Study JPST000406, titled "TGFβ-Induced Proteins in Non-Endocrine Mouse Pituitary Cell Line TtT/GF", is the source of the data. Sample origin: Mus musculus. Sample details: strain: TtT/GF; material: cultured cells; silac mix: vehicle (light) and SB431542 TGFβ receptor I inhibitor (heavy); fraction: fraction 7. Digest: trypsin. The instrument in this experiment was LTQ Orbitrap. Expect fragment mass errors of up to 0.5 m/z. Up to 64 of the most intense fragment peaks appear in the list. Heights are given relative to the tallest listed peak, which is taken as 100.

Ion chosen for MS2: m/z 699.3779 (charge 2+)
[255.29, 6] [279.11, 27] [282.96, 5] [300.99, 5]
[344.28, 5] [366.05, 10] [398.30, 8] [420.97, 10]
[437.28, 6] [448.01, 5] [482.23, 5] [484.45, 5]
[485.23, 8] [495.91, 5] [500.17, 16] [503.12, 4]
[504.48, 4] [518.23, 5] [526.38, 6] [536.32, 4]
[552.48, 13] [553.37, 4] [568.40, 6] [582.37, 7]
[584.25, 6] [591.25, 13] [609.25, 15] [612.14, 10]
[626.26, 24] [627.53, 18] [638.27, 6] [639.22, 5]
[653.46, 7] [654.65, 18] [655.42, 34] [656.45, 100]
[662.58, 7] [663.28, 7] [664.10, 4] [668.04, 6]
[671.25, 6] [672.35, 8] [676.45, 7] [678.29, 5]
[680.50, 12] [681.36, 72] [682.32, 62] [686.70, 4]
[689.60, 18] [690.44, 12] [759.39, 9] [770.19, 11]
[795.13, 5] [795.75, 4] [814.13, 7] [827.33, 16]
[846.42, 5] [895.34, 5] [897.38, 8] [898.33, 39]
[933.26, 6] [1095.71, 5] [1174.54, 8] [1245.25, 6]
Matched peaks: 552.48 (y(6)) | 827.33 (y(9) +MGS) | 898.33 (y(10) +A) | 591.25 (y(13)²⁺ +IGI) | 500.17 (b(5)) | 759.39 (b(8) +AMG) | 846.42 (b(9) +S) | 1174.54 (b(13)) | 678.29 (y(8)-H2O) | 482.23 (b(5)-H2O)
Best candidate: SEIGIAMGSGTAVAK(+6)
Certainty: almost certain
Theoretical neutral mass: 1396.7327 Da | Precursor error: +6.1 ppm | Intensity explained: 16% | Bonds covered: 6 of 14 | Measured neutral mass: 1396.741 Da | Order not shown by the fragments: S1-E2, I3-I5, M7-G8, G10-V13, A14-K15